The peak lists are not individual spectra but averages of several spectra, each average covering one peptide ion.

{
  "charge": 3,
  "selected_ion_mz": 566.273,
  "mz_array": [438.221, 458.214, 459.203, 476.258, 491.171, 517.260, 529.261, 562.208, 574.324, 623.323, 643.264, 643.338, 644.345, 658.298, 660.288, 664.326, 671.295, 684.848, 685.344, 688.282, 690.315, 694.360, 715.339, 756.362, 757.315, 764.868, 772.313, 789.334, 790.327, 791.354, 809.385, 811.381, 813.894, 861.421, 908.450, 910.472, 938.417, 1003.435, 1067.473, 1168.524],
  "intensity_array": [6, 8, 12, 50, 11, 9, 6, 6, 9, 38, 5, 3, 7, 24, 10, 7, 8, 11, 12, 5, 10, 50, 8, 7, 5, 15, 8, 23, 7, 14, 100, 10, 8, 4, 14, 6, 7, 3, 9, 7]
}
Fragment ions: y4 = 476.258 | y5 +F = 623.323 | y6 +A = 694.360 | y7 +D = 809.385 | y8 +V = 908.450 | y10 +EM = 1168.524 | b5 = 529.261 | b6 +E = 658.298 | b7 +M = 789.334 | b9 +VD = 1003.435 | b7-NH3 = 772.313 | QVTE internal = 458.214 | VTEE internal = 459.203 | TEEM internal = 491.171 | b7 isotope = 790.327
Likeliest peptide: AQVTEEMVDAFMAVR, confident, 99%
Formula: C72H117N19O24S2
Explained intensity: 64%

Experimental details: The sample under study is from Zea mays. Tandem mass spectra were obtained by CID.